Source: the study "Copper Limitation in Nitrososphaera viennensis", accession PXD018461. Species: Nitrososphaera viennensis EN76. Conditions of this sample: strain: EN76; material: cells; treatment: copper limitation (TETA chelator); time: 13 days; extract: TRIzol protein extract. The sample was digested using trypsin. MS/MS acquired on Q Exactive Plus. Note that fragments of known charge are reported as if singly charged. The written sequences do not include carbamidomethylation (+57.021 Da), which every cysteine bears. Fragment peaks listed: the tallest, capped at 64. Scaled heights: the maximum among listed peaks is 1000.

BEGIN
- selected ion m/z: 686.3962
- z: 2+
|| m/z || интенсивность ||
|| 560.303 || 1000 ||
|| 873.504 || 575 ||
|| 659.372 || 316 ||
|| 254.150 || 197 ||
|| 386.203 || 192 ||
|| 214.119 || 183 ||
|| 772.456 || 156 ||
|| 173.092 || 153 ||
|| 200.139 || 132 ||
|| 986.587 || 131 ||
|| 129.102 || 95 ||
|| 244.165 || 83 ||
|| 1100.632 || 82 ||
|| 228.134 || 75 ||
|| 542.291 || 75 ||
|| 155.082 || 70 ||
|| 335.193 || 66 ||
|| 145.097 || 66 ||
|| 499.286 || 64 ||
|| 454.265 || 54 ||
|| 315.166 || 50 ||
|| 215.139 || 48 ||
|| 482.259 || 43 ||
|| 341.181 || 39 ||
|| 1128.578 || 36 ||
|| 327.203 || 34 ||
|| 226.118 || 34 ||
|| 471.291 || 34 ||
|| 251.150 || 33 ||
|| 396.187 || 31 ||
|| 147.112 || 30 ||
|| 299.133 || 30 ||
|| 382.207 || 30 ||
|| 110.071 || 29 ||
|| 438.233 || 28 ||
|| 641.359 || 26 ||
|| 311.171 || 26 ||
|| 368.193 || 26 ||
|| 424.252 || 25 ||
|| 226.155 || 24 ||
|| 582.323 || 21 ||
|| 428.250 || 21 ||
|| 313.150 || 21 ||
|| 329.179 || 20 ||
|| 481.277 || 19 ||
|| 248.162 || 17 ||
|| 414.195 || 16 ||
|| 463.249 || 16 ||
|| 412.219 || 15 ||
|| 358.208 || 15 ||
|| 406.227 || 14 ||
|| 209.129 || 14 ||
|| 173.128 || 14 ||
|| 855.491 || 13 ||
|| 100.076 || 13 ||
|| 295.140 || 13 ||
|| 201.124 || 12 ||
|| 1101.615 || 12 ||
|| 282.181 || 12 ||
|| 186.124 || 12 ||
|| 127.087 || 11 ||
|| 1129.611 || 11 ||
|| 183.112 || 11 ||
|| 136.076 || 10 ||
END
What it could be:
1. ATVNITIVPGASTK: 99%
Precursor mass error: +0.7 ppm; Share of listed intensity explained: 89%; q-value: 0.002; Precursor neutral mass: 1370.778 Da; Residues whose order the peaks leave open: A1-T2
Identified fragments:
* 129.102 = y1-H2O
* 145.097 = a2
* 147.112 = y1
* 155.082 = b2-H2O
* 173.092 = b2
* 173.128 = internal TV-CO
* 183.112 = internal TV-H2O
* 186.124 = internal VN-CO
* 200.139 = internal NI-CO
* 201.124 = internal TV
* 214.119 = internal VN
* 215.139 = internal IT
* 226.118 = internal PGA
* 228.134 = internal NI
* 244.165 = a3
* 248.162 = y2
* 254.150 = b3-H2O
* 313.150 = internal PGAS
* 315.166 = internal TVN
* 327.203 = internal VNI
* 335.193 = y3
* 358.208 = a4
* 368.193 = b4-H2O
* 386.203 = b4
* 406.227 = y4
* 414.195 = internal PGAST
* 428.250 = y9-H2O²⁺
* 463.249 = y5
* 471.291 = a5
* 481.277 = b5-H2O
* 482.259 = b5-NH3
* 499.286 = b5
* 542.291 = y6-H2O
* 560.303 = y6
* 582.323 = b6-H2O
* 641.359 = y7-H2O
* 659.372 = y7
* 772.456 = y8
* 855.491 = y9-H2O
* 873.504 = y9
* 986.587 = y10
* 1100.632 = y11